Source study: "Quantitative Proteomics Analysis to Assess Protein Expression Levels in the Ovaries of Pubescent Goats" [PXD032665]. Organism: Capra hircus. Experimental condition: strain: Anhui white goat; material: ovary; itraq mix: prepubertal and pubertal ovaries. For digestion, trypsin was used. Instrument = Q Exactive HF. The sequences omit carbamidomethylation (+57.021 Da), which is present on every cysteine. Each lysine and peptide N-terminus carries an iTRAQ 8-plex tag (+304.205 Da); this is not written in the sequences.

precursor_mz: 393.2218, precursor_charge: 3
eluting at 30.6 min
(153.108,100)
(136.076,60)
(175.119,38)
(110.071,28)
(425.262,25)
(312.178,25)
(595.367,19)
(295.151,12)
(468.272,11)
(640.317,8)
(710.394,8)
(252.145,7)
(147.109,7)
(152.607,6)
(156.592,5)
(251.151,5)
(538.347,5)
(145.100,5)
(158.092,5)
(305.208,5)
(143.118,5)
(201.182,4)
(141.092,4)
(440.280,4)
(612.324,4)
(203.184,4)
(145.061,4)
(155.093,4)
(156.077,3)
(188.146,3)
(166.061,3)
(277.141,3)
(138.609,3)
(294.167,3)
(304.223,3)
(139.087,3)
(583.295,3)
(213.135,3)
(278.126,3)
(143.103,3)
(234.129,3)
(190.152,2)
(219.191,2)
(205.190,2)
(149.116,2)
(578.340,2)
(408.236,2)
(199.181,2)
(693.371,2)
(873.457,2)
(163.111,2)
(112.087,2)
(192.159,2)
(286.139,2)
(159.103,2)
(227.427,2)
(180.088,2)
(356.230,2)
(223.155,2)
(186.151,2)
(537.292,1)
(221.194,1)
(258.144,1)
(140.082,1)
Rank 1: YN[Deamidated]GLIHR, 0.99
Modifications: deamidation on N2 | Elemental formula: C46[13C]7H84N15[15N]O14 | Calculated mass: 1176.6558 Da | Intensity explained: 55% | Backbone bonds with an ion: 6 of 6 | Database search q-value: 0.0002 | Neutral mass: 1176.644 Da | Residues whose order the peaks leave open: none
Matched peaks: 110.071 immonium H | 112.087 immonium R-NH3 | 136.076 immonium Y | 156.592 y2 2+ | 158.092 y1-NH3 | 175.119 y1 | 213.135 y3 2+ | 223.155 IH-CO internal | 251.151 IH internal | 286.139 N[Deamidated]GL internal | 294.167 y2-H2O | 295.151 y2-NH3 | 312.178 y2 | 408.236 y3-NH3 | 425.262 y3 | 440.280 a1 | 468.272 b1 | 538.347 y4 | 578.340 y5-NH3 | 595.367 y5 | 612.324 a3 | 693.371 y6-NH3 | 710.394 y6